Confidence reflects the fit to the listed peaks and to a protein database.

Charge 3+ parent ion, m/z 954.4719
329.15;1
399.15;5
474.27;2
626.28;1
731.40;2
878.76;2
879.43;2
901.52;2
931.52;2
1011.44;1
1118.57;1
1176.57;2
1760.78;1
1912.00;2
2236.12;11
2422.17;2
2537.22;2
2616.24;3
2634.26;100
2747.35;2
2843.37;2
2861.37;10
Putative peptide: NIPDADPESGLGSNVGSQGLSIGSLPTTR with a sodium ion in place of a proton (+21.982 Da) (unlocalised)
Certainty: 40%
Measured neutral mass: 2860.394 Da
Peaks accounted for:
int(PDAD): 399.15
y(4): 474.27
b(6): 626.28
y(7): 731.40
y(27) 3+: 878.76
y(9): 931.52
y(23) 2+: 1118.57
b(18): 1760.78
y(23): 2236.12
y(25): 2422.17
y(26): 2537.22
y(27)-H2O: 2616.24
y(27): 2634.26
y(28): 2747.35

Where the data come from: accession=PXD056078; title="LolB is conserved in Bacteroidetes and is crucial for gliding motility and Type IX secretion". Sample species: Flavobacterium johnsoniae. Digested with trypsin. Mass spectrometer used: timsTOF Pro.